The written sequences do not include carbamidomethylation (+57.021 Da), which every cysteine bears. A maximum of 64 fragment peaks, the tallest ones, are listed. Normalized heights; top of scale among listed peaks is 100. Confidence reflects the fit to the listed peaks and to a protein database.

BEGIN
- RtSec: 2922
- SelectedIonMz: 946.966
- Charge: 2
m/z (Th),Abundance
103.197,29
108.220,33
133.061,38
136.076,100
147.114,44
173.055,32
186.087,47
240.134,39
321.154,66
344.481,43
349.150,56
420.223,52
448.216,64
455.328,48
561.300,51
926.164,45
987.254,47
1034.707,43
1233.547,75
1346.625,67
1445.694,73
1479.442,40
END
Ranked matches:
* GGAYVVLEAVEDENSNVK (prob. 90%)
PTMs: none
Monoisotopic mass: 1891.9163 Da
Share of listed intensity explained: 61%
Bonds covered: 7 of 17
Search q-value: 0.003
Fragment matches: immonium Y (136.08) | y1 (147.11) | b3 (186.09) | a4 (321.15) | b4 (349.15) | a5 (420.22) | b5 (448.22) | y5 (561.30) | y11 (1233.55) | y12 (1346.63) | y13 (1445.69)

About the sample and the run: The proteins had been digested by trypsin. These are HCD spectra acquired on Q Exactive HF.